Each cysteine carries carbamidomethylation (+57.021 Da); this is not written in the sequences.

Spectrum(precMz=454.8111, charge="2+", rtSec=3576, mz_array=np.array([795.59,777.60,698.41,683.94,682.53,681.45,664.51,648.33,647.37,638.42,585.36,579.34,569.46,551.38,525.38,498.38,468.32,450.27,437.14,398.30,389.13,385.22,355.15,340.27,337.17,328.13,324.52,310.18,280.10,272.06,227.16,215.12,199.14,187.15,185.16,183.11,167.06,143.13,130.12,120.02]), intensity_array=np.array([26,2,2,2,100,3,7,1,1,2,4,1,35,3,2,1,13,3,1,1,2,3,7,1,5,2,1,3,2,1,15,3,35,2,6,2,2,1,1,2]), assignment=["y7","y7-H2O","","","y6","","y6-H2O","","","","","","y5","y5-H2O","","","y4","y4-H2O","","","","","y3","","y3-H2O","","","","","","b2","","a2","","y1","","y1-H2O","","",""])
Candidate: ILLTLGIR[+10.0083], 0.99
Modifications: a heavy SILAC label on R8
Formula: C36[13C]6H79N7[15N]4O10
Calculated monoisotopic mass: 907.6094 Da
Precursor error: -1.9 ppm
Share of listed intensity explained: 85%
Bond coverage: 6 of 7
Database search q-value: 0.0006
Protein: Cell cycle and apoptosis regulator protein 2 (CCAR2, Q8N163)
Taxon: Homo sapiens
Order not shown by the fragments: G6-I7

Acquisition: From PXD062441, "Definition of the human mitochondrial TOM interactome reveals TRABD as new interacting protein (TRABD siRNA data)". Sampled organism(s): Homo sapiens. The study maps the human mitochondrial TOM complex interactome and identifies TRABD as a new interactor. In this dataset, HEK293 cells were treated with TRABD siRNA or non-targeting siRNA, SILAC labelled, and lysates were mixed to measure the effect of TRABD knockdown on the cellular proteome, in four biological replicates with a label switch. Proteolysis: trypsin. Instrument: Orbitrap Ascend; fragmentation: HCD. Low-resolution MS/MS; allow 0.5 m/z on fragment masses.